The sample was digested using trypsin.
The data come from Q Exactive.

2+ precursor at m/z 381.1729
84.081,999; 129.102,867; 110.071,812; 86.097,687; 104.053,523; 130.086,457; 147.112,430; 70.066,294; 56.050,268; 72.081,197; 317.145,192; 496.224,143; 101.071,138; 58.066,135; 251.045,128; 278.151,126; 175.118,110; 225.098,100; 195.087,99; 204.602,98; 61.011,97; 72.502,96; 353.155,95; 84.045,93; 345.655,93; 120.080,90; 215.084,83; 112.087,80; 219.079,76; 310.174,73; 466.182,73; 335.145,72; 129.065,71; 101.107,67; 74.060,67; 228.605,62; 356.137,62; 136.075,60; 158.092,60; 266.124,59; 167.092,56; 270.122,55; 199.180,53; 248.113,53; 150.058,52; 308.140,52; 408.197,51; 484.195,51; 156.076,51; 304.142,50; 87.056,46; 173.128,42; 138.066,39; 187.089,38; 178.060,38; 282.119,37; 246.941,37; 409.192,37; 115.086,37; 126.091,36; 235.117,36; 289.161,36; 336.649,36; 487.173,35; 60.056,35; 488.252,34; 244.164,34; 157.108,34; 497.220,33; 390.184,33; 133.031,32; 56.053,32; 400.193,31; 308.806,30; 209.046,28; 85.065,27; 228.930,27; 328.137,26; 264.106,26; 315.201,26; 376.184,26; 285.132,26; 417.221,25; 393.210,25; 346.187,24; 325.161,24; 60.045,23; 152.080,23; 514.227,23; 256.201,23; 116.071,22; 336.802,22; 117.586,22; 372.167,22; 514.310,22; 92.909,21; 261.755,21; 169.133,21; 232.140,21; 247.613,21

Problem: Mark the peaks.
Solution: 147.112 -> y1 +K | 278.151 -> y2 +M | 409.192 -> y3 +M | 496.224 -> y4 +S | 317.145 -> y5++ +H | 345.655 -> y6++ +G | 129.065 -> b2 +AG | 266.124 -> b3 +H | 353.155 -> b4 +S | 484.195 -> b5 +M | 129.102 -> y1-H2O | 130.086 -> y1-NH3 | 308.140 -> y5-H2O++ | 336.649 -> y6-H2O++ | 248.113 -> b3-H2O | 335.145 -> b4-H2O | 466.182 -> b5-H2O | 101.071 -> a2 | 325.161 -> a4 | 372.167 -> precursor-H2O++ | 264.106 -> int GHS-H2O | 282.119 -> int GHS | 356.137 -> int HSM | 60.045 -> S immonium | 84.081 -> K-NH3 immonium | 101.107 -> K immonium | 104.053 -> M immonium | 110.071 -> H immonium

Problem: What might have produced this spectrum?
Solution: AGHSMMK - confident

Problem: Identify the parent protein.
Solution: Dihydroxy-acid dehydratase (ilvD, A0A0K2GGT9), residues 397 to 403.